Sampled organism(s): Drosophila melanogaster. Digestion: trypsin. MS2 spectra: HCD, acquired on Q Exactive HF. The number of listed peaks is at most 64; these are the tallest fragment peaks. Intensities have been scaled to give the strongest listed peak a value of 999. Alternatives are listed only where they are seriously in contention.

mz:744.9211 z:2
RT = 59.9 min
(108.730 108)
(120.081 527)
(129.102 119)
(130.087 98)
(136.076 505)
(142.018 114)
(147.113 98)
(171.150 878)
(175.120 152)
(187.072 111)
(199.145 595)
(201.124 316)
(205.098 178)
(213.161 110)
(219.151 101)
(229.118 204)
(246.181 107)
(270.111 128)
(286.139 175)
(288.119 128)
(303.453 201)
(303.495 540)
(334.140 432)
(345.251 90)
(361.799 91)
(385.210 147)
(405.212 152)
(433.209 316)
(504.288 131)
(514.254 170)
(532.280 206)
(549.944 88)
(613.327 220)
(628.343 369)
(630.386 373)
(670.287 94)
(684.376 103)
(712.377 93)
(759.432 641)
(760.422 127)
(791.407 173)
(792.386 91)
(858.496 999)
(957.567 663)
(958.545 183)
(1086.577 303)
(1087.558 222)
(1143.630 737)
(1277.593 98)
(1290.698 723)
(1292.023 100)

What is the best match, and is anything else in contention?
- VVFGEVVEGLDVVK | 99%

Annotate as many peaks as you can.
120.081	Imm-F
129.102	y1-H2O
130.087	y1-NH3
147.113	y1
171.150	a2
187.072	internal GE
199.145	b2
201.124	internal EV-CO
205.098	internal FG
229.118	internal EV
246.181	y2
286.139	internal GEV
334.140	internal FGE
345.251	y3
385.210	internal GEVV
433.209	internal VFGE
532.280	b5
630.386	y6
759.432	y7
858.496	y8
957.567	y9
1143.630	y11
1290.698	y12